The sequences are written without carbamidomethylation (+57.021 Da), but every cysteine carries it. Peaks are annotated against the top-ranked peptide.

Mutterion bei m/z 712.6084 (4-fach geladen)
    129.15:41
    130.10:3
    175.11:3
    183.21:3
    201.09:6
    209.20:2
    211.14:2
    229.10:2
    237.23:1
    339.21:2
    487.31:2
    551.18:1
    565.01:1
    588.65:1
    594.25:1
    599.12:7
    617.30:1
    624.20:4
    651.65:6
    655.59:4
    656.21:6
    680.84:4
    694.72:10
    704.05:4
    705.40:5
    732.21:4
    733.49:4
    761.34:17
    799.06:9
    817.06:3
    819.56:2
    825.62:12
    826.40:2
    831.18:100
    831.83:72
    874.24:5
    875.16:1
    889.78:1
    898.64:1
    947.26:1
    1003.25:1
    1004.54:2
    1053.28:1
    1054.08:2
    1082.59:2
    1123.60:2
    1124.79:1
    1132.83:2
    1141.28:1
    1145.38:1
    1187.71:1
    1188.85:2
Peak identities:
- y1, 175.11
- y5, 487.31
- y13++, 624.20
- y14++, 705.40
- y17+++, 599.12
- y21+++, 732.21
- y22+++, 761.34
- y23+++, 799.06
- y24+++, 831.18
- y10-NH3, 1004.54
- b2-H2O, 211.14
- a2, 201.09
Interpretation: DLKPLSAVNDRNDYAGPGTGYRPSGAR
Match confidence: 99%
Not ruled out: n/a
Calculated monoisotopic mass: 2846.4060 Da
Intensity explained: 43%
Bond coverage: 9 of 26
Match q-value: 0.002
Neutral mass: 2846.404 Da

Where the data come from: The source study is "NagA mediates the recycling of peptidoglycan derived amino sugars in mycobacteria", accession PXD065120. Source species: Mycolicibacterium smegmatis. The sample: material: whole cells; medium: Middlebrook 7H9; time: mid-exponential phase (OD600 0.8); genotype: wild type. The proteins were cleaved with trypsin. The peptides were measured on Orbitrap Fusion. MS2 resolution: low (0.5 m/z tolerance).